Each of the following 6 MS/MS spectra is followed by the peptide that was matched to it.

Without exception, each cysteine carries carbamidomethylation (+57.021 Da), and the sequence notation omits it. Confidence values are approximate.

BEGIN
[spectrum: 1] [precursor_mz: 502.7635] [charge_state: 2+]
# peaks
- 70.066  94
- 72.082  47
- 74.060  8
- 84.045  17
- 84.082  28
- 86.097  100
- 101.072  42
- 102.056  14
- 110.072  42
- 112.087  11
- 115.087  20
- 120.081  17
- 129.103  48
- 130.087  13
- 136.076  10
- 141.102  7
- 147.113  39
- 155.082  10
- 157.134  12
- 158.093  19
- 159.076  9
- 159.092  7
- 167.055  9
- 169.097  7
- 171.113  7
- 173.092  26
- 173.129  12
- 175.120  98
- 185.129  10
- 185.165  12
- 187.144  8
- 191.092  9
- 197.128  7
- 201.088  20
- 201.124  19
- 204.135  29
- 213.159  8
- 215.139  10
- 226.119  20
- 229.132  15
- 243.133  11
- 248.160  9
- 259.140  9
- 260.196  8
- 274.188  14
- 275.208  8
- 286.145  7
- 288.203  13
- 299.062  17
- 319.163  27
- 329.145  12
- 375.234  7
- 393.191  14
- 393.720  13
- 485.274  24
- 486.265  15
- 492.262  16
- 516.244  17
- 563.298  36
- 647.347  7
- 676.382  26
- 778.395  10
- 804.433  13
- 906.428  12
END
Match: AEQLAVSMR
Confidence in the match: 0.99
Alternative assignments: nothing close
Error: +0.4 ppm; Matched intensity: 41%; Backbone bonds with an ion: 6 of 8; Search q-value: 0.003; Species: Streptomyces rimosus
Interpreted peaks: imm(V) (72.082) | imm(E-H2O) (84.045) | imm(L/I) (86.097) | imm(Q) (101.072) | imm(E) (102.056) | imm(R-NH3) (112.087) | y1-NH3 (158.093) | a2 (173.092) | y1 (175.120) | b2 (201.088) | b3 (329.145) | y3 (393.191) | y7-H2O(2+) (393.720) | y4 (492.262) | y5 (563.298) | y6 (676.382) | y7 (804.433)

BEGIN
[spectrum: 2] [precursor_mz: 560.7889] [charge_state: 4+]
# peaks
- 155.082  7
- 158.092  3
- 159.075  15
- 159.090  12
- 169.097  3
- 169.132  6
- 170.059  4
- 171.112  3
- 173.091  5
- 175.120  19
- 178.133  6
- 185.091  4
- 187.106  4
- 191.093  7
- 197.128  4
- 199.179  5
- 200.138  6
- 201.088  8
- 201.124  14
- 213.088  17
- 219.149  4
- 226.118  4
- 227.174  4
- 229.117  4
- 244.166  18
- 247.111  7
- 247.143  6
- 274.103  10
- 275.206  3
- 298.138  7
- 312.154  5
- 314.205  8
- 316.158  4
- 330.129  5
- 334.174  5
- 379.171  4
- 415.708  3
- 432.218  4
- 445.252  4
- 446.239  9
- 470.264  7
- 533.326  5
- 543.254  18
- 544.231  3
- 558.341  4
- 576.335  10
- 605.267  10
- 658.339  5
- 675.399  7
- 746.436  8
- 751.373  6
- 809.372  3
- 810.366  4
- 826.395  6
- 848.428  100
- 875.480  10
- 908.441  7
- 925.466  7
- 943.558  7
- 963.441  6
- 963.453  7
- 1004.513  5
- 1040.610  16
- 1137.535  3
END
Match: WNIHFQVPDVEEAVETAKK
Confidence in the match: 0.99
Alternative assignments: nothing close
Error: -0.4 ppm; Matched intensity: 16%; Backbone bonds with an ion: 9 of 18; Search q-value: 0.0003; Species: Streptomyces rimosus
Interpreted peaks: imm(W) (159.090) | y2 (275.206) | y5 (576.335) | y12(2+) (658.339) | y6 (675.399) | y7 (746.436) | b6-NH3 (809.372) | b6 (826.395) | y8 (875.480) | b7-NH3 (908.441) | b7 (925.466) | y9 (1004.513) | b9 (1137.535)

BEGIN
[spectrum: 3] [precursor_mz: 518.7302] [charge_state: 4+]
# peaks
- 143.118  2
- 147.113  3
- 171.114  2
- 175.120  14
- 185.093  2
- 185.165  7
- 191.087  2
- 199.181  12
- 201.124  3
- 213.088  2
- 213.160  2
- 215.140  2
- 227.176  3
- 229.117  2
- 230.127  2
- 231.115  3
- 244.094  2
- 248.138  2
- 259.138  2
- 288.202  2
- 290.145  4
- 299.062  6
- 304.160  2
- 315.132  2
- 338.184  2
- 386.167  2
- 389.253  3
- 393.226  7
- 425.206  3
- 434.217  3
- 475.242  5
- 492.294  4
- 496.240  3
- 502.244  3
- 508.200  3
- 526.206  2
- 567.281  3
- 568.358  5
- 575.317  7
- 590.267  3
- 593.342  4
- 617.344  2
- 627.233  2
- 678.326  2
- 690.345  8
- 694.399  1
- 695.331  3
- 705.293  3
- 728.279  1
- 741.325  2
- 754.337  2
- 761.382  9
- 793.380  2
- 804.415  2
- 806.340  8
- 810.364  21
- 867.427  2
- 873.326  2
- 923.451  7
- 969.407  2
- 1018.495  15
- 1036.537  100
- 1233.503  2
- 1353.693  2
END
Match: IVTGDSHETYYTDDHYR
Confidence in the match: 0.90
Alternative assignments: nothing close
Error: -0.1 ppm; Matched intensity: 14%; Backbone bonds with an ion: 9 of 16; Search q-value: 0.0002; Species: Streptomyces rimosus
Interpreted peaks: y1 (175.120) | a2 (185.165) | b2 (213.160) | y2 (338.184) | y3 (475.242) | y4 (590.267) | y5 (705.293) | y6 (806.340) | y7 (969.407) | y9 (1233.503)

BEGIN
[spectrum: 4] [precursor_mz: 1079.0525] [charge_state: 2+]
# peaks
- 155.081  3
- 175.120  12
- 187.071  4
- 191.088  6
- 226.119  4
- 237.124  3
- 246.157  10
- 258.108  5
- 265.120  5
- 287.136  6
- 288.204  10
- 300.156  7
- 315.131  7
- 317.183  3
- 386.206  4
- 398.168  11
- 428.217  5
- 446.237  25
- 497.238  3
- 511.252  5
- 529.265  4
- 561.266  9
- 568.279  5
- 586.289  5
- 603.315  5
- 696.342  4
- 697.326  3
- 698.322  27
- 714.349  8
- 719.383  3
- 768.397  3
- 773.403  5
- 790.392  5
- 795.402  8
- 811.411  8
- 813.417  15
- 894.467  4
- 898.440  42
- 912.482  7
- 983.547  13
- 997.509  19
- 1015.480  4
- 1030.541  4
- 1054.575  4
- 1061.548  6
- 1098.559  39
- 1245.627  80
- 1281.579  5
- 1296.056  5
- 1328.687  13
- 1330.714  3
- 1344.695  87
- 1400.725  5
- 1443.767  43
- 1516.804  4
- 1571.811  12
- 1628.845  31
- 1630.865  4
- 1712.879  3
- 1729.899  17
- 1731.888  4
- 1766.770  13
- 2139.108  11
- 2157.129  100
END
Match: LGEQTGQVVFTVSIHDAEAR
Confidence in the match: 0.99
Alternative assignments: nothing close
Error: +2.0 ppm; Matched intensity: 69%; Backbone bonds with an ion: 16 of 19; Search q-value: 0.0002; Species: Streptomyces rimosus
Interpreted peaks: y1 (175.120) | internal-GE (187.071) | y2 (246.157) | internal-EQ (258.108) | internal-QTG (287.136) | b3 (300.156) | internal-GEQ (315.131) | internal-TGQV (386.206) | b4 (428.217) | y4 (446.237) | b5-H2O (511.252) | b5 (529.265) | y5 (561.266) | b6-H2O (568.279) | b6 (586.289) | b7-H2O (696.342) | y6 (698.322) | b7 (714.349) | b8-H2O (795.402) | y7 (811.411) | b8 (813.417) | b9-H2O (894.467) | y8 (898.440) | b9 (912.482) | y9 (997.509) | y10 (1098.559) | y11 (1245.627) | b13-H2O (1328.687) | y12 (1344.695) | y13 (1443.767) | y14 (1571.811) | y15 (1628.845) | y16-NH3 (1712.879) | y16 (1729.899)

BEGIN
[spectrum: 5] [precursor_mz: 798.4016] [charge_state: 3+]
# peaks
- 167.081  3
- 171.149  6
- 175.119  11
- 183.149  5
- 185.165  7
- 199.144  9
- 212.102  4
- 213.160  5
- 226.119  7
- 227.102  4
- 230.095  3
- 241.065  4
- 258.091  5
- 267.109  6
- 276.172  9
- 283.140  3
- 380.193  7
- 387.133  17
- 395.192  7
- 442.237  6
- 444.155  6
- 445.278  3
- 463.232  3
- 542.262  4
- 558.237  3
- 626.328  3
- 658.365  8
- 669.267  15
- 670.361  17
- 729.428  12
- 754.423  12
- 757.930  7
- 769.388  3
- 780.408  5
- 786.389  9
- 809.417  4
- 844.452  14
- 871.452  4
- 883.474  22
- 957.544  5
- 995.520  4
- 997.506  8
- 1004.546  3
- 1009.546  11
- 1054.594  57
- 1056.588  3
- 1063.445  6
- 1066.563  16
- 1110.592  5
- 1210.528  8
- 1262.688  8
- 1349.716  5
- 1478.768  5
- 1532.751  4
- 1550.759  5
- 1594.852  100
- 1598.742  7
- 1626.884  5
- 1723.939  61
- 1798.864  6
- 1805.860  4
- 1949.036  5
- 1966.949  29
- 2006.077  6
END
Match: CPEGPQPPAEFKPIDGGGLAQVK selected as M+1
Confidence in the match: 0.90
Alternative assignments: nothing close
Matched intensity: 40%; Backbone bonds with an ion: 12 of 22
Interpreted peaks: a2 (230.095) | b2 (258.091) | internal-GPQ (283.140) | internal-GPQP (380.193) | b3 (387.133) | internal-PPAE (395.192) | b4 (444.155) | y4 (445.278) | internal-PPAEF (542.262) | b6 (669.267) | internal-PPAEFK (670.361) | y8 (729.428) | y9 (844.452) | y10 (957.544) | y11 (1054.594) | b10 (1063.445) | b11 (1210.528) | y16 (1626.884) | y17 (1723.939) | y19 (1949.036) | y20 (2006.077)

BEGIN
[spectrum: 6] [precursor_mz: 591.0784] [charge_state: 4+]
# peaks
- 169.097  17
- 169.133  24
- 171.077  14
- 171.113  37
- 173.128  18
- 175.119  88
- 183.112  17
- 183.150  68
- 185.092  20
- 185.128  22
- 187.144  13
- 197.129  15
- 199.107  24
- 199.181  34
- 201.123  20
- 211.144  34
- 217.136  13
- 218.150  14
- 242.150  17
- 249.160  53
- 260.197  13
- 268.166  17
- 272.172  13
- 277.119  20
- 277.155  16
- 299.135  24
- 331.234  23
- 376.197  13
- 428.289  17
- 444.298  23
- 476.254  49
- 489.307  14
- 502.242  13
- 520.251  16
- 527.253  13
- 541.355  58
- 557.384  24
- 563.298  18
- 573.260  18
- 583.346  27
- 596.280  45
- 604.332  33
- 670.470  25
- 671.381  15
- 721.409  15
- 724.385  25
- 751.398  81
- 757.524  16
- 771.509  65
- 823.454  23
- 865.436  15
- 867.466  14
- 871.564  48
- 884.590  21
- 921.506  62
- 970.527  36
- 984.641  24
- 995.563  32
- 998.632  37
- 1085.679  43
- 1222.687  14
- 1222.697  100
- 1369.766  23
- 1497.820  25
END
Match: KATRPEVVGGLGGFAGLFDASALK
Confidence in the match: 0.90
Alternative assignments: nothing close
Error: -0.3 ppm; Matched intensity: 23%; Backbone bonds with an ion: 11 of 23; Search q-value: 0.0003; Species: Streptomyces rimosus
Interpreted peaks: b2-NH3 (183.112) | y4-NH3(2+) (201.123) | internal-AGL (242.150) | y2 (260.197) | y3 (331.234) | y7(2+) (376.197) | y5 (489.307) | b12(2+) (583.346) | y6 (604.332) | y7 (751.398) | y9 (921.506) | b10 (995.563) | b13 (1222.687) | b14 (1369.766) | b16 (1497.820)

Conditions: The analysed material came from Streptomyces rimosus subsp. rimosus. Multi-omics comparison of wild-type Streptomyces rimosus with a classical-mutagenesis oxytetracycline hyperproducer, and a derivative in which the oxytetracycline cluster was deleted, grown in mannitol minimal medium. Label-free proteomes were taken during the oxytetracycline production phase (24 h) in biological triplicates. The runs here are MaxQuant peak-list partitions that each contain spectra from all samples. Digest: trypsin. The peptides were measured on Q Exactive HF. Processing: isotope clusters collapsed and converted to charge 1; other peaks left as measured.